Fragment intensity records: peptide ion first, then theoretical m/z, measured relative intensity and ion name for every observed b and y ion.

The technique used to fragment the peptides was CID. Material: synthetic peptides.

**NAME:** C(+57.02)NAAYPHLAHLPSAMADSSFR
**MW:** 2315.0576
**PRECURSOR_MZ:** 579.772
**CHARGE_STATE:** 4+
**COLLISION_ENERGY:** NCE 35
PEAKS
175.119 (I=0.03) = y_1;
205.113 (I=0.01) = y_3^2+;
275.081 (I=0.09) = b_2;
306.143 (I=0.02) = y_5^2+;
322.187 (I=0.06) = y_2;
341.661 (I=0.09) = y_6^2+;
346.118 (I=0.06) = b_3;
379.175 (I=0.02) = b_10^3+;
407.182 (I=0.25) = y_7^2+;
407.669 (I=0.25) = b_7^2+;
409.219 (I=0.16) = y_3;
416.870 (I=0.05) = b_11^3+;
417.155 (I=0.05) = b_4;
440.212 (I=0.07) = y_12^3+;
442.700 (I=0.03) = y_8^2+;
449.221 (I=0.06) = b_12^3+;
464.211 (I=0.14) = b_8^2+;
478.231 (I=0.16) = b_13^3+;
486.216 (I=0.03) = y_9^2+;
496.251 (I=0.79) = y_4;
499.729 (I=0.03) = b_9^2+;
501.910 (I=0.65) = b_14^3+;
534.743 (I=0.49) = y_10^2+;
545.590 (I=0.65) = b_15^3+;
547.272 (I=0.16) = y_15^3+;
568.259 (I=0.46) = b_10^2+;
569.269 (I=0.68) = b_16^3+;
579.623 (I=0.01) = y_16^3+;
580.218 (I=0.01) = b_5;
591.285 (I=0.07) = y_11^2+;
607.612 (I=0.32) = b_17^3+;
611.278 (I=0.94) = y_5;
624.801 (I=0.50) = b_11^2+;
633.977 (I=0.42) = y_17^3+;
636.622 (I=0.21) = b_18^3+;
657.656 (I=0.10) = y_18^3+;
659.814 (I=0.19) = y_12^2+;
665.633 (I=0.06) = b_19^3+;
673.327 (I=0.11) = b_12^2+;
681.335 (I=0.43) = y_19^3+;
682.315 (I=0.67) = y_6;
695.333 (I=0.06) = y_13^2+;
714.656 (I=0.13) = b_20^3+;
716.843 (I=0.12) = b_13^2+;
719.350 (I=0.10) = y_20^3+;
751.875 (I=0.03) = y_14^2+;
752.362 (I=1.00) = b_14^2+;
813.356 (I=0.19) = y_7;
814.330 (I=0.09) = b_7;
817.882 (I=0.53) = b_15^2+;
820.404 (I=0.09) = y_15^2+;
853.401 (I=0.07) = b_16^2+;
868.930 (I=0.03) = y_16^2+;
884.393 (I=0.08) = y_8;
910.914 (I=0.06) = b_17^2+;
927.414 (I=0.03) = b_8;
950.462 (I=0.01) = y_17^2+;
954.430 (I=0.02) = b_18^2+;
971.425 (I=0.04) = y_9;
985.981 (I=0.02) = y_18^2+;
997.946 (I=0.01) = b_19^2+;
998.451 (I=0.01) = b_9;
1021.499 (I=0.01) = y_19^2+;
1068.478 (I=0.05) = y_10;
1071.480 (I=0.01) = b_20^2+;
1078.521 (I=0.01) = y_20^2+;
1135.510 (I=0.01) = b_10;
1389.658 (I=0.01) = y_13;
1503.716 (I=0.01) = b_14
$$$$

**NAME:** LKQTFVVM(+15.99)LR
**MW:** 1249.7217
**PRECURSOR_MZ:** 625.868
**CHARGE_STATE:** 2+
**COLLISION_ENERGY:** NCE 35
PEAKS
175.119 (I=0.01) = y_1;
242.186 (I=0.25) = b_2;
288.203 (I=0.06) = y_2;
317.191 (I=0.02) = y_5^2+;
359.218 (I=0.04) = b_6^2+;
370.245 (I=0.19) = b_3;
390.725 (I=0.02) = y_6^2+;
408.753 (I=0.01) = b_7^2+;
435.238 (I=0.17) = y_3;
441.249 (I=0.03) = y_7^2+;
471.293 (I=0.16) = b_4;
482.270 (I=0.03) = b_8^2+;
505.279 (I=0.07) = y_8^2+;
534.307 (I=0.42) = y_4;
569.326 (I=0.52) = y_9^2+;
633.375 (I=0.26) = y_5;
717.429 (I=0.17) = b_6;
780.444 (I=0.33) = y_6;
816.498 (I=0.14) = b_7;
881.491 (I=0.55) = y_7;
963.533 (I=0.05) = b_8;
1009.550 (I=1.00) = y_8;
1076.617 (I=0.06) = b_9;
1137.645 (I=0.01) = y_9
$$$$

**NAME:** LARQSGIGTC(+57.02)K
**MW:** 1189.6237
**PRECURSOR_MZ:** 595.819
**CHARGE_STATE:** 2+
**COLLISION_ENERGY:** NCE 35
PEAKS
185.128 (I=0.01) = b_2;
307.143 (I=0.39) = y_2;
307.174 (I=0.39) = b_6^2+;
341.230 (I=0.17) = b_3;
408.191 (I=0.15) = y_3;
425.708 (I=0.01) = y_8^2+;
442.751 (I=0.10) = b_9^2+;
465.213 (I=0.49) = y_4;
469.288 (I=0.08) = b_4;
503.759 (I=0.15) = y_9^2+;
522.766 (I=0.10) = b_10^2+;
539.277 (I=0.16) = y_10^2+;
556.320 (I=0.20) = b_5;
578.297 (I=0.65) = y_5;
613.342 (I=0.17) = b_6;
635.318 (I=0.16) = y_6;
722.350 (I=0.15) = y_7;
726.426 (I=1.00) = b_7;
783.447 (I=0.33) = b_8;
850.409 (I=0.11) = y_8;
884.495 (I=0.66) = b_9;
1006.510 (I=0.05) = y_9;
1044.526 (I=0.43) = b_10;
1077.547 (I=0.01) = y_10
$$$$

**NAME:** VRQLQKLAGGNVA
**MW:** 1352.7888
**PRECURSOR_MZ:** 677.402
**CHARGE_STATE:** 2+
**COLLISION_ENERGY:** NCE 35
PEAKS
256.177 (I=0.06) = b_2;
303.166 (I=0.01) = y_3;
360.188 (I=0.01) = y_4;
365.216 (I=0.01) = y_8^2+;
377.240 (I=0.02) = b_6^2+;
384.235 (I=0.05) = b_3;
417.209 (I=0.04) = y_5;
429.246 (I=0.01) = y_9^2+;
433.782 (I=0.02) = b_7^2+;
469.301 (I=0.11) = b_8^2+;
488.246 (I=0.11) = y_6;
497.319 (I=0.26) = b_4;
526.322 (I=0.08) = b_10^2+;
583.344 (I=0.49) = b_11^2+;
601.330 (I=0.18) = y_7;
625.378 (I=0.74) = b_5;
627.867 (I=0.06) = y_12^2+;
632.878 (I=1.00) = b_12^2+;
729.425 (I=0.15) = y_8;
753.473 (I=0.44) = b_6;
857.484 (I=0.06) = y_9;
866.557 (I=0.56) = b_7;
937.594 (I=0.51) = b_8;
970.568 (I=0.02) = y_10;
994.616 (I=0.09) = b_9;
1051.637 (I=0.08) = b_10;
1098.627 (I=0.04) = y_11;
1165.680 (I=0.01) = b_11;
1254.728 (I=0.01) = y_12
$$$$

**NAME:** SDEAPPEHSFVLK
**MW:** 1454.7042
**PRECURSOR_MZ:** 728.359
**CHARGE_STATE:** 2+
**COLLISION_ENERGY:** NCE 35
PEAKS
203.066 (I=0.01) = b_2;
260.197 (I=0.02) = y_2;
332.109 (I=0.04) = b_3;
359.265 (I=0.01) = y_3;
403.146 (I=0.06) = b_4;
430.237 (I=0.01) = y_7^2+;
432.180 (I=0.01) = b_8^2+;
478.764 (I=0.05) = y_8^2+;
500.199 (I=0.02) = b_5;
506.334 (I=0.02) = y_4;
527.290 (I=1.00) = y_9^2+;
549.230 (I=0.02) = b_10^2+;
562.809 (I=0.19) = y_10^2+;
593.366 (I=0.04) = y_5;
597.251 (I=0.01) = b_6;
598.765 (I=0.01) = b_11^2+;
627.330 (I=0.08) = y_11^2+;
655.307 (I=0.02) = b_12^2+;
684.843 (I=0.02) = y_12^2+;
730.425 (I=0.01) = y_6;
859.467 (I=0.01) = y_7;
863.353 (I=0.02) = b_8;
950.385 (I=0.01) = b_9;
956.520 (I=0.15) = y_8;
1053.573 (I=0.56) = y_9;
1097.453 (I=0.01) = b_10;
1124.610 (I=0.04) = y_10;
1196.522 (I=0.04) = b_11;
1253.652 (I=0.01) = y_11;
1309.606 (I=0.06) = b_12
$$$$